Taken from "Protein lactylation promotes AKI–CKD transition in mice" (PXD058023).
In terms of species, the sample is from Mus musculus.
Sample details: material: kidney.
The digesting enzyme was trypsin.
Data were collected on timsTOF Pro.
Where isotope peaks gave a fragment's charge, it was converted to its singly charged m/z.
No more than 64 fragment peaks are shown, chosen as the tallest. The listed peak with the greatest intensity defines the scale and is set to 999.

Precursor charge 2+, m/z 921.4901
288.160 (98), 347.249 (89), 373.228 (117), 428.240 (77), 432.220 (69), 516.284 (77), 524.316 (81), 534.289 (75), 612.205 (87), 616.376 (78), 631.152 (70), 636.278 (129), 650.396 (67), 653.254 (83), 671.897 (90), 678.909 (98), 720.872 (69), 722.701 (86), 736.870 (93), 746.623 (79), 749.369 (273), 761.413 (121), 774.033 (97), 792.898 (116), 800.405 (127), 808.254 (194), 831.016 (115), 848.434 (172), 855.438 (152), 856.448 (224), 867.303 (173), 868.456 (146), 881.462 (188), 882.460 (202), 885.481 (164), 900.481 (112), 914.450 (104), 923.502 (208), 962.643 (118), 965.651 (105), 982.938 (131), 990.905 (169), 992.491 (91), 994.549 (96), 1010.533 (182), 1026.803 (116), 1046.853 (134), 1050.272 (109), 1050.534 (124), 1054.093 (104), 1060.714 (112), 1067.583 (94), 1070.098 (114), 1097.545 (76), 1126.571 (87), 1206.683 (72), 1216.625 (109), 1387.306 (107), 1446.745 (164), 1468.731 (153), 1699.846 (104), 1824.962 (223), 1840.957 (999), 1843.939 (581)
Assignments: 749.369 [b8+] | 882.460 [y6+ isotope] | 881.462 [y6+] | 848.434 [b9+] | 636.278 [b7+] | 994.549 [y7+] | 1206.683 [y9+]
Putative peptide: GM[+15.9949]GGAFVLVLYDEIK[+86.0368]K
Conf.: very low
Lower-ranked matches: GM[+15.9949]GGAFVLVLYDEIKK[+86.0368] - very low
Precursor neutral mass: 1840.966 Da